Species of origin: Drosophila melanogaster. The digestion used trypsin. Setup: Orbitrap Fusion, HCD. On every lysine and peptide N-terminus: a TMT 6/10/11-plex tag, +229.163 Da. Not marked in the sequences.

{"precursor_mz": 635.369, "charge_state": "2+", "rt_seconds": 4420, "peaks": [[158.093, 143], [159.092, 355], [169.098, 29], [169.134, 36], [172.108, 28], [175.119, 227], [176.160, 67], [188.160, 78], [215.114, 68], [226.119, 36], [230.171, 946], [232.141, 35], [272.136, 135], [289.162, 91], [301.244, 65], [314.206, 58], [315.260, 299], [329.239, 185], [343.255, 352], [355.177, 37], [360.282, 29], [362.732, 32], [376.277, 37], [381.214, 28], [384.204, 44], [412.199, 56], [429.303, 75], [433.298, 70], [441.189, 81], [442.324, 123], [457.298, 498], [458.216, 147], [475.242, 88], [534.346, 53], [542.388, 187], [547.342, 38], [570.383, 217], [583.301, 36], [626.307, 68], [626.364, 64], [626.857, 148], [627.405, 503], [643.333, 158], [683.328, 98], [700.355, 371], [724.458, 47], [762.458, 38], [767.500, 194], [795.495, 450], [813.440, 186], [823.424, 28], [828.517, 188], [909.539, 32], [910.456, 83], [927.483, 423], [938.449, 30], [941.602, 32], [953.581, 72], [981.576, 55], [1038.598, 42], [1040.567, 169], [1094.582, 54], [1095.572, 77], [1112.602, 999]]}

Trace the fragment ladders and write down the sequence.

Taking the precursor at m/z 635.369 with its charge of 2+, we get a neutral mass of 1268.723 Da.

The y ladder begins at 19.018 (water plus a proton) and is read from the C-terminus:
y1 175.119: +156.101 = R
y2 232.141: +57.022 = G
y3 289.162: +57.021 = G
y4 475.242: +186.080 = W
y6 643.333: +168.091 = tentatively A + P, order unknown
y7 700.355: +57.022 = G
y8 813.440: +113.085 = L/I
y9 927.483: +114.043 = N
Subtracting the last y ion from MH+: 342.25 = L/I with the terminal +229.16

Starting from a proton (1.007), the b series reads from the N-terminus:
b1 343.255: +342.248 = L/I with the terminal +229.16
b2 457.298: +114.043 = N
b3 570.383: +113.085 = L/I
b4 627.405: +57.022 = G
b5 724.458: +97.053 = P
b6 795.495: +71.037 = A
b7 981.576: +186.081 = W
b8 1038.598: +57.022 = G
Subtracting water and the last b ion from MH+: 213.12 = tentatively G + R, or N + V, order unknown

The peptide comes out as LNLGPAWGGR, calculated mass 1268.719 Da. The mass differences alone cannot distinguish L from I.

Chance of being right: 99%
Interpreted peaks:
m/z 175.119: y1
m/z 232.141: y2
m/z 289.162: y3
m/z 475.242: y4
m/z 643.333: y6
m/z 700.355: y7
m/z 813.440: y8
m/z 927.483: y9
m/z 343.255: b1
m/z 457.298: b2
m/z 570.383: b3
m/z 627.405: b4
m/z 724.458: b5
m/z 795.495: b6
m/z 981.576: b7
m/z 1038.598: b8
m/z 158.093: y1-NH3
m/z 215.114: y2-NH3
m/z 272.136: y3-NH3
m/z 458.216: y4-NH3
m/z 626.307: y6-NH3
m/z 683.328: y7-NH3
m/z 910.456: y9-NH3
m/z 315.260: a1
m/z 429.303: a2
m/z 542.388: a3
m/z 767.500: a6
m/z 953.581: a7
m/z 626.364: precursor-H2O++
m/z 626.857: precursor-NH3++
m/z 169.098: internal PA
m/z 226.119: internal GPA
m/z 355.177: internal PAW
m/z 412.199: internal GPAW
m/z 159.092: imm. W
m/z 230.171: intact tag